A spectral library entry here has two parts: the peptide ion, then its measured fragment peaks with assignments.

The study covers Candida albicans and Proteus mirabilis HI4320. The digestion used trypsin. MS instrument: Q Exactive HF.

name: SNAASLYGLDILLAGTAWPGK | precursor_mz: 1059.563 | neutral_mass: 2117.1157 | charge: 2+
301.187[999] (y3+)
273.119[416] (b3+)
202.082[379] (b2+)
136.076[223] (imm Y)
453.236[197]
455.224[191]
487.269[186] (y4+)
204.135[185] (y2+)
562.282[172]
129.102[158] (y1-H2O+)
147.113[148] (y1+)
716.374[135] (y7+)
787.409[109] (y8+)
344.156[104] (b4+)
600.303[104]
425.240[99]
431.188[93] (b5+)
449.204[93] (internal-YGLD)
481.240[90]
413.177[88] (b5-H2O+)
159.091[82] (imm W)
509.236[81]
558.306[80] (y5+)
226.119[73]
342.202[71] (internal-LDI)
327.130[70] (b4-NH3+)
544.275[70] (b6+)
512.310[70]
499.251[69]
175.119[67]
396.152[66]
696.423[64]
527.251[63] (b6-NH3+)
734.327[62]
961.456[61]
283.177[60] (y3-H2O+)
201.123[57] (internal-SL)
526.256[57] (b6-H2O+)
212.103[56] (internal-AAS-H2O)
1412.791[55] (y14+ isotope)
901.495[54]
254.149[52]
737.420[52]
1175.537[52]
1411.783[52] (y14+)
301.148[52] (internal-AGTA)
412.218[52]
326.146[51] (b4-H2O+)
325.188[51]
186.088[50] (internal-NA)
270.145[50]
907.526[50]
342.142[47]
273.152[47]
299.134[46]
900.486[46] (y9+)
368.154[46]
230.114[45] (internal-AAS)
399.224[45] (internal-GLDI)
155.082[45] (internal-PG)
1219.629[44]
343.199[42] (internal-AASL)
245.126[42] (a3+)
391.160[42]
Confidence in the match: firm

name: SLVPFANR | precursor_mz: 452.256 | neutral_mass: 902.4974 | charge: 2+
173.129[999] (a2+)
604.320[747] (y5+)
201.124[578] (b2+)
507.265[266] (y4+)
187.108[188]
175.119[171] (y1+)
136.076[165]
217.134[132] (internal-PF-CO)
360.200[125] (y3+)
120.082[99] (imm F)
245.130[93] (internal-PF)
129.103[90]
703.395[87] (y6+)
147.113[85]
216.414[79]
587.293[72] (y5-NH3+)
272.134[72] (y2-NH3+)
484.330[65]
158.093[60] (y1-NH3+)
173.145[60]
212.104[55]
209.104[53]
316.167[50] (internal-PFA)
343.174[50] (y3-NH3+)
280.138[50]
201.090[50]
204.134[49]
127.088[47]
267.115[47]
302.792[47]
564.071[43]
184.910[41]
160.452[40]
402.210[39]
296.601[39]
197.612[37]
162.161[37]
Confidence in the match: firm

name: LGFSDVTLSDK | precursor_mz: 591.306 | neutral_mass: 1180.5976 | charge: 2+
120.081[999] (imm F)
349.170[173] (y3+)
563.305[160] (y5+)
187.143[148] (internal-TL-CO)
136.075[119]
147.112[115] (y1+)
864.424[110] (y8+)
129.102[109] (y1-H2O+)
175.119[89]
662.368[89] (y6+)
462.255[88] (y4+)
262.139[86] (y2+)
177.101[68]
130.086[68] (y1-NH3+)
1068.506[67] (y10+)
171.113[67] (b2+)
777.393[67] (y7+)
201.123[64] (internal-VT)
215.138[58] (internal-TL)
183.112[56] (internal-VT-H2O)
143.117[51] (a2+)
207.113[43] (internal-FS-CO)
385.172[43]
302.134[40] (internal-SDV)
332.122[40] (internal-FSD-H2O)
292.132[40]
690.358[39]
169.132[39]
350.130[39] (internal-FSD)
197.126[36] (internal-TL-H2O)
403.180[35] (internal-SDVT)
312.639[33]
463.268[32]
218.149[32]
235.106[32] (internal-FS)
155.117[29]
613.448[27]
Confidence in the match: firm